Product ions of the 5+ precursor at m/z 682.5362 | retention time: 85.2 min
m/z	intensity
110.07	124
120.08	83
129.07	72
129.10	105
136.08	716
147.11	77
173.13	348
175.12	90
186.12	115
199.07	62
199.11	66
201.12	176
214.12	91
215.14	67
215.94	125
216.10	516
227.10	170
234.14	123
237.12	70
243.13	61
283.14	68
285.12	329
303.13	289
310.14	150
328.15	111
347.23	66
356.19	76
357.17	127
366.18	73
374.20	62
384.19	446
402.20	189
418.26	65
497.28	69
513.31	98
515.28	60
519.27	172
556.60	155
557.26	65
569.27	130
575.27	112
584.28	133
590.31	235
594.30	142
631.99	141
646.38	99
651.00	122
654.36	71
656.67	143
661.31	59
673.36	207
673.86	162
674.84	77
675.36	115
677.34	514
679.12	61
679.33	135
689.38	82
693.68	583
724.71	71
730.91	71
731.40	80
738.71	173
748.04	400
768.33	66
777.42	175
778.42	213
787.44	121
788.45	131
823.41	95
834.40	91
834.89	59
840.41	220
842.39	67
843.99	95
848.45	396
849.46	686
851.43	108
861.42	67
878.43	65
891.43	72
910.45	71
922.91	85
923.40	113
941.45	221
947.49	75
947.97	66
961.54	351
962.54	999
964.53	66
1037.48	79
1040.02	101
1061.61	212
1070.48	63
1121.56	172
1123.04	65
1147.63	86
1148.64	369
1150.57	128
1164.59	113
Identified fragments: 175.12 (y(1)), 519.27 (y(4)), 590.31 (y(5)), 677.34 (y(6)), 840.41 (y(7)), 941.45 (y(8)), 584.28 (y(10)^2), 834.40 (b(16)^2), 556.60 (b(16)^3), 594.30 (b(17)^3), 631.99 (b(18)^3), 651.00 (b(19)^3), 1040.02 (b(20)^2), 693.68 (b(20)^3), 1121.56 (b(21)^2), 748.04 (b(21)^3), 823.41 (b(23)^3), 575.27 (y(10)-H2O^2), 120.08 (b(2)-NH3^2), 679.12 (parent-NH3^5), 310.14 (internal PET-H2O), 328.15 (internal PET), 110.07 (immonium H), 136.08 (immonium Y)
Possible sequences:
1. RVALMGGSHGGFLSC[Carbamidomethyl]HLIGQYPETYSAC[Carbamidomethyl]IAR	0.90
Modifications: carbamidomethylation on C15 and carbamidomethylation on C28
Error: +3.5 ppm
Intensity explained: 31%
Backbone bonds with an ion: 12 of 30
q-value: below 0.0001
Organism: Mus musculus
Neutral mass: 3407.645 Da
Probable co-eluting peptide: TNSVIAMDLAISK (2+, m/z 681.87): 147.11 (y(1)), 216.10 (b(2)), 234.14 (y(2)), 303.13 (b(3)), 402.20 (b(4)), 515.28 (b(5)), 646.38 (y(6)), 777.42 (y(7)), 848.45 (y(8)), 961.54 (y(9))

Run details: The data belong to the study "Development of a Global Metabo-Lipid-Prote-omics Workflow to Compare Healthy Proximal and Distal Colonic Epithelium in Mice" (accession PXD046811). Species: Mus musculus. Experimental condition: genotype: wild type; health: healthy. Cleavage enzyme: trypsin. Data were collected with HCD fragmentation on Q Exactive HF-X.